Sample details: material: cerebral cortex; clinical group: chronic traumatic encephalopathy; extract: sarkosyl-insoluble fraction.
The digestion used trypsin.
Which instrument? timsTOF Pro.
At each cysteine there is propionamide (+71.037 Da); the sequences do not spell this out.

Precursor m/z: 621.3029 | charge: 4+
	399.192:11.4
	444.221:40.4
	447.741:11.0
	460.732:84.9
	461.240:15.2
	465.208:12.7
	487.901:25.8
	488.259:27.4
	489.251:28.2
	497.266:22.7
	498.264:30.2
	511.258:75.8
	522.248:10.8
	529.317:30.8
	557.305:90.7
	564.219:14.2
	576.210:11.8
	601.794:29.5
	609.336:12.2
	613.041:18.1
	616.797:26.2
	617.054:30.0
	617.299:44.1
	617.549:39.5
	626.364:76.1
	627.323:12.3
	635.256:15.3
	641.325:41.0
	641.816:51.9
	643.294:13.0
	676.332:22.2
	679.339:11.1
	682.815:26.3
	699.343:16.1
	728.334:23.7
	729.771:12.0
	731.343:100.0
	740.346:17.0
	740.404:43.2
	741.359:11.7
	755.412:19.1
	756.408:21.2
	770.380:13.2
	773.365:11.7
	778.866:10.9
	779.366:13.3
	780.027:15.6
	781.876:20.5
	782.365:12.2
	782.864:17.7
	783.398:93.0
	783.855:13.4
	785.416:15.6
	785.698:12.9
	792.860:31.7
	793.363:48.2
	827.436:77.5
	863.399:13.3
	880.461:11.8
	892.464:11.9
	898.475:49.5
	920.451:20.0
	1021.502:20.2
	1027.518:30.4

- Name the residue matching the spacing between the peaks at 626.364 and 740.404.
  Observed difference: 114.040. Matching residue: asparagine (N). Residue mass: 114.043.

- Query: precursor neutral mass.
  2481.182 Da, where the mass equals 4 times (m/z − 1.00728).

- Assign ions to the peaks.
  {"y4": 529.317, "y5 +P": 626.364, "y6 +N": 740.404, "y7 +S": 827.436, "y8 +A": 898.475, "y9 +E": 1027.518, "y11(2+) +YC": 682.815, "y12(2+) +P": 731.343, "y12(3+)": 487.901, "y13(2+) +T": 781.876, "b4": 444.221, "b5 +L": 557.305, "b7 +PE": 783.398, "b8 +H": 920.451, "b8(2+)": 460.732, "b9 +T": 1021.502, "b9(2+)": 511.258, "b11(2+) +PY": 641.325, "b12(2+) +C": 728.334, "b13(2+) +E": 792.860, "b20(3+)": 779.366, "y5-17": 609.336, "y8-18": 880.461, "y13-17(2+)": 773.365, "b13-18(2+)": 783.855, "a8": 892.464, "precursor-18(4+)": 616.797, "precursor-17(4+)": 617.054, "internal PEHT": 465.208, "precursor-17(4+) M+1": 617.299, "precursor-17(4+) M+2": 617.549, "b13(2+) M+1": 793.363}

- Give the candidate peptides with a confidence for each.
  RSEALPEHTPYCEASNPRPEK
Estimated confidence: 0.99
Alternative assignments: nothing close

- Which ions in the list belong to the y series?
  y4, y5, y6, y7, y8, y9, y11, y12 and y13.

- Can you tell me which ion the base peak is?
  What appears at m/z 731.343 is y12(2+), namely the last 12 residues (PYCEASNPRPEK), charge 2+.

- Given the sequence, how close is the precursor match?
  The theoretical value, m/z 621.2999, yields a relative error of +4.8 ppm.